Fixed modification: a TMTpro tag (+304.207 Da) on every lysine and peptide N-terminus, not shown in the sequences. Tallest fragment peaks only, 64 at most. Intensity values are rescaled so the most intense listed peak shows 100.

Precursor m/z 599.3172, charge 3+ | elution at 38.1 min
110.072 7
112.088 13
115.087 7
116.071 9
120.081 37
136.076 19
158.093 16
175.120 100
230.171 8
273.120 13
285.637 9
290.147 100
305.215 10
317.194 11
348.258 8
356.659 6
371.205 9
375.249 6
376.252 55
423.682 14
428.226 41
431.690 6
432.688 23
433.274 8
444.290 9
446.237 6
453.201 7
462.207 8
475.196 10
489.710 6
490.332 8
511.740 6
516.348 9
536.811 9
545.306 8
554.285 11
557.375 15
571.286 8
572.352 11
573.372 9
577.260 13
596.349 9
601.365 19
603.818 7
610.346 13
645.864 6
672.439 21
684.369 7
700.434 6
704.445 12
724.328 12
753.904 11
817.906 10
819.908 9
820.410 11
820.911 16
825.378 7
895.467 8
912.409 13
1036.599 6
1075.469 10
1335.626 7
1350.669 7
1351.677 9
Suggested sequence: RLFYSTFATDDR
Match confidence: 99%
Modifications: only the fixed ones | Elemental formula: C75[13C]7H123N19[15N]2O24 | Calculated monoisotopic mass: 1794.9225 Da | Precursor mass error: +4.0 ppm | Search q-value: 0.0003 | Source protein: Enoyl-CoA hydratase, mitochondrial (Echs1, Q8BH95) | Location: 261-272 | Organism: Mus musculus | Observed mass: 1794.930 Da
Fragment assignments:
110.072 7 ?
112.088 13 imm R-17
115.087 7 ?
116.071 9 ?
120.081 37 imm F
136.076 19 imm Y
158.093 16 y1-17
175.120 100 y1
230.171 8 ?
273.120 13 y2-17
285.637 9 ?
290.147 100 y2
305.215 10 whole tag
317.194 11 ?
348.258 8 ?
356.659 6 ?
371.205 9 ?
375.249 6 ?
376.252 55 ?
423.682 14 ?
428.226 41 ?
431.690 6 ?
432.688 23 ?
433.274 8 ?
444.290 9 ?
446.237 6 ?
453.201 7 ?
462.207 8 ?
475.196 10 ?
489.710 6 ?
490.332 8 ?
511.740 6 ?
516.348 9 ?
536.811 9 b6^2
545.306 8 ?
554.285 11 ?
557.375 15 b2-17
571.286 8 ?
572.352 11 ?
573.372 9 ?
577.260 13 y5
596.349 9 ?
601.365 19 ?
603.818 7 ?
610.346 13 b7^2
645.864 6 b8^2
672.439 21 ?
684.369 7 ?
700.434 6 ?
704.445 12 b3-17
724.328 12 y6
753.904 11 b10^2
817.906 10 ?
819.908 9 ?
820.410 11 ?
820.911 16 ?
825.378 7 y7
895.467 8 ?
912.409 13 y8
1036.599 6 ?
1075.469 10 y9
1335.626 7 y11
1350.669 7 ?
1351.677 9 ?

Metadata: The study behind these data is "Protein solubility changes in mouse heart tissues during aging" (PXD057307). Derived from Mus musculus. Tissue fractions run on short SDS gels, in-gel trypsin digestion, 18-plex TMT labeling, pooled, basic pH reverse phase fractionation, nano C18 90 min gradient, Q Exactive HF data-dependent acquisition with HCD. Recorded for this sample: material: heart tissue; fraction: 31. Peptides were produced with trypsin as the protease. Mass spectrometer: Q Exactive HF. Fragmentation method: HCD.